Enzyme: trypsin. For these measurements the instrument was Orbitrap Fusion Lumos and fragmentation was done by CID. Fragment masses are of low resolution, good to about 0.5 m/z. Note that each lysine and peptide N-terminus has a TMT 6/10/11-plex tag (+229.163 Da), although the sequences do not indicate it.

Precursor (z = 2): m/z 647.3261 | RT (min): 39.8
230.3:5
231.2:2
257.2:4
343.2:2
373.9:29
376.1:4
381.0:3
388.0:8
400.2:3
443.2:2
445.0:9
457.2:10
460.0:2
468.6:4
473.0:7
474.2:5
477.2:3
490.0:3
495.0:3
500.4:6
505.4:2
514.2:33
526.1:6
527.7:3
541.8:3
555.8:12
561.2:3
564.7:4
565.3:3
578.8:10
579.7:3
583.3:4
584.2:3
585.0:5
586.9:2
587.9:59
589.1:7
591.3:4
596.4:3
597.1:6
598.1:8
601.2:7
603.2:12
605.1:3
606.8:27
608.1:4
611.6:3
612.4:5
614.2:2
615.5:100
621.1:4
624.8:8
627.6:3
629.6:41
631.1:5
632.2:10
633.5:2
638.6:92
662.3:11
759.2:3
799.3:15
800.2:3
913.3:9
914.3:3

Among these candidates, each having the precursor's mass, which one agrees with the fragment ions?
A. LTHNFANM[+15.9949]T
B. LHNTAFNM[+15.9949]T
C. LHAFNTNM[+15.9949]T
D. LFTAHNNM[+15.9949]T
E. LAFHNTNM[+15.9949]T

D

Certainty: firm, 99%
Assigned peaks:
381.0,y3
495.0,y4
632.2,y5
343.2,b1
591.3,b3
662.3,b4
799.3,b5
913.3,b6
457.2,b6 2+
514.2,b7 2+
587.9,b8 2+
638.6,precursor-H2O 2+
800.2,b5 M+1
914.3,b6 M+1